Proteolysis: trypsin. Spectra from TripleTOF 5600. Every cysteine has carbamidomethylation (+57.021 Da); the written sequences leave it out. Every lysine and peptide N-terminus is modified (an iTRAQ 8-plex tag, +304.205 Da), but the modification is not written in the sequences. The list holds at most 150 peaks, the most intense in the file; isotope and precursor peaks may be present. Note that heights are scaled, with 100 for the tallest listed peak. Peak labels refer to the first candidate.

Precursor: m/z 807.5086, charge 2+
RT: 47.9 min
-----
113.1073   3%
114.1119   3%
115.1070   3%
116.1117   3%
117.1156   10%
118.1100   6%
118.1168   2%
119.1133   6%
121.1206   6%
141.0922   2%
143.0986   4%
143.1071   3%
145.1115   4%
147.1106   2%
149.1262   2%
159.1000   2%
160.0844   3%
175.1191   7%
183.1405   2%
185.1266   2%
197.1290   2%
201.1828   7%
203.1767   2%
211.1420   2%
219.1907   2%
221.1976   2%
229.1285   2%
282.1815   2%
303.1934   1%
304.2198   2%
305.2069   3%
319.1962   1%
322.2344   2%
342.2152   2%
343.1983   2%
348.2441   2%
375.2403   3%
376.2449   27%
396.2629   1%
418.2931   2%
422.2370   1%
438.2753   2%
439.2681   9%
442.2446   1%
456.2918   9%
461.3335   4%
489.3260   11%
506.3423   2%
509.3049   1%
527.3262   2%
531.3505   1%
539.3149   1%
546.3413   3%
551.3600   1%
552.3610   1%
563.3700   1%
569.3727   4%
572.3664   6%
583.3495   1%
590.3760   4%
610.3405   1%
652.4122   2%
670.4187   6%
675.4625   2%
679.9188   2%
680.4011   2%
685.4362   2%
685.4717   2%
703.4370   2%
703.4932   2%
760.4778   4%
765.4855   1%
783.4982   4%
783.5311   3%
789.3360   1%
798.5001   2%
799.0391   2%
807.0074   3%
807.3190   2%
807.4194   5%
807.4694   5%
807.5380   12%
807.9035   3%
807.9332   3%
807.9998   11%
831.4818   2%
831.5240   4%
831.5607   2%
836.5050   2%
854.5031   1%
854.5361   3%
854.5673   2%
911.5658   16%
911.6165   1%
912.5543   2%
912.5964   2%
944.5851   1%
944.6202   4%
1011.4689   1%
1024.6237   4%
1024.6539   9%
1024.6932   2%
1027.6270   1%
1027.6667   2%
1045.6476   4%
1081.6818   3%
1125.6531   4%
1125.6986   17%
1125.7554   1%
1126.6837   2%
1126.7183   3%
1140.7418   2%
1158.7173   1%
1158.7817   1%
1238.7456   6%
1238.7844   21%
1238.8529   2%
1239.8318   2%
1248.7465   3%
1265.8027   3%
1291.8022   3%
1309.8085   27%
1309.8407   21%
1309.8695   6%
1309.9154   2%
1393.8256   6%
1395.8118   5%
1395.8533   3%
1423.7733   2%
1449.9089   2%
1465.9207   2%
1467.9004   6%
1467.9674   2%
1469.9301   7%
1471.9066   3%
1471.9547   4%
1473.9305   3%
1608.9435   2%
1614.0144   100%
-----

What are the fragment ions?
175.1191 y1 +R | 456.2918 y4 +PLA | 569.3727 y5 +L | 670.4187 y6 +T | 783.4982 y7 +L | 854.5361 y8 +A | 911.5658 y9 +G | 1024.6539 y10 +L | 1125.6986 y11 +T | 1238.7844 y12 +L | 376.2449 b1 +A | 489.3260 b2 +L | 590.3760 b3 +T | 760.4778 b5 +LG | 831.5240 b6 +A | 944.6202 b7 +L | 1045.6476 b8 +T | 1158.7173 b9 +L | 229.1285 y2-NH3 | 342.2152 y3-NH3 | 439.2681 y4-NH3 | 652.4122 y6-H2O | 765.4855 y7-H2O | 572.3664 b3-H2O | 685.4362 b4-H2O | 1027.6270 b8-H2O | 1140.7418 b9-H2O | 461.3335 a2 | 798.5001 precursor-H2O++ | 1614.0144 precursor | 282.1815 int(PLA) | 113.1073 reporter ion | 114.1119 reporter ion | 115.1070 reporter ion | 116.1117 reporter ion | 117.1156 reporter ion | 118.1100 reporter ion | 118.1168 reporter ion | 119.1133 reporter ion | 121.1206 reporter ion

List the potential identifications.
{"ALTLGALTLPLAR": "99%"}

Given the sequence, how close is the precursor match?
Theoretical m/z = 807.5164, thus error = -9.7 ppm.